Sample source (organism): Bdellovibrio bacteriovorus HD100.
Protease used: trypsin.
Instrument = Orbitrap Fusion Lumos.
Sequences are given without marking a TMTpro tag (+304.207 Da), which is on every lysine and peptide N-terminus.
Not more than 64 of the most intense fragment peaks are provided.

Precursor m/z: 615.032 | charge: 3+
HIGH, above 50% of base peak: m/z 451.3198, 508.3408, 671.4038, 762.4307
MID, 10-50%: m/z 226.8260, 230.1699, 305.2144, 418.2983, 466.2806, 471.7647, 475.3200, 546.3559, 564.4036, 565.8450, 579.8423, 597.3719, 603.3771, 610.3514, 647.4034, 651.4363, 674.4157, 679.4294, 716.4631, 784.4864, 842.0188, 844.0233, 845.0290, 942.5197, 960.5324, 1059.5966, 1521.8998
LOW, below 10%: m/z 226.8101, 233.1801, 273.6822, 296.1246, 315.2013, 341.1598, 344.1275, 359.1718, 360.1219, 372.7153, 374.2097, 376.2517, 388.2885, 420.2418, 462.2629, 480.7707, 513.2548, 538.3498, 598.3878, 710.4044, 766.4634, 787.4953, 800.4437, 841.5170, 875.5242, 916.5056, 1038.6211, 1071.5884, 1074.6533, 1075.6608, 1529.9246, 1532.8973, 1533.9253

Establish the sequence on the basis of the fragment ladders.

The neutral mass of the precursor (m/z 615.032, 3+) is 1842.074 Da.

The y series is read from the C-terminus and starts from water plus a proton (19.018):
y1 451.3198: +432.3020 = K(+304.21)
y2 508.3408: +57.0210 = G
y3 671.4038: +163.0630 = Y
y4 784.4864: +113.0826 = L/I
Mass difference, last y ion to MH+: 1058.60 = a gap (residues unknown)

The b series goes from the N-terminus, and its starting value is a proton (1.007):
b1 418.2983: +417.2910 = L/I with the terminal +304.21
b2 546.3559: +128.0576 = Q
b3 647.4034: +101.0475 = T
b4 762.4307: +115.0273 = D
b6 960.5324: +198.1017 = a gap consistent with P + T
b7 1059.5966: +99.0642 = V

These steps get as far as LQTD(198.1017 Da)VLYGK, leaving the gaps open. Read L as L or I.

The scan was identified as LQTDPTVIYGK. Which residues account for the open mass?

198.1017 Da is PT, whose residues add up to 198.100.
Peptide mass: 1842.075 Da (calculated).

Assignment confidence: 0.99
Assignments: 305.2144 whole tag | 418.2983 b1 | 451.3198 y1 | 508.3408 y2 | 546.3559 b2 | 647.4034 b3 | 671.4038 y3 | 762.4307 b4 | 784.4864 y4 | 942.5197 b6-H2O | 960.5324 b6 | 1059.5966 b7